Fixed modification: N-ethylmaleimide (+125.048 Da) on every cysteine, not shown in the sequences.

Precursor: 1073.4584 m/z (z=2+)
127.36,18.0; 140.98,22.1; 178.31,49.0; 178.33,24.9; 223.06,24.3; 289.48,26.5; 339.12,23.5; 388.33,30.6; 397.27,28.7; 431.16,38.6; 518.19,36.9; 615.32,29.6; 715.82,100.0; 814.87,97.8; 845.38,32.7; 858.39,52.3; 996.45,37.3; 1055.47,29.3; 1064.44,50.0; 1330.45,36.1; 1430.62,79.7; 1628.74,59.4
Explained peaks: 615.32 is y6; 996.45 is y9; 1430.62 is y13; 715.82 is y13++; 1628.74 is y15; 814.87 is y15++; 858.39 is y16++; 431.16 is b3; 518.19 is b4; 1064.44 is p-H2O++
Putative peptide: (+42.01)-MEQSPTPSSYEHDASGQPR
Probability correct: 90%
Chemical formula: C88H132N26O35S; Calculated monoisotopic mass: 2144.9069 Da; Precursor mass error: -2.2 ppm; Share of listed intensity explained: 63%; Bond coverage: 5 of 18; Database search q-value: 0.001; Stretches of unproven order: M1-Q3, P5-T6, P7-Y10, E11-D13, A14-R19

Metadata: Species listed for the study: Yarrowia lipolytica and Rhodotorula toruloides. Conditions of this sample: strain: IFO0880; material: cells; method: label-free data-dependent acquisition, Orbitrap Fusion Lumos. Cleavage enzyme: trypsin. The fragments were produced by HCD.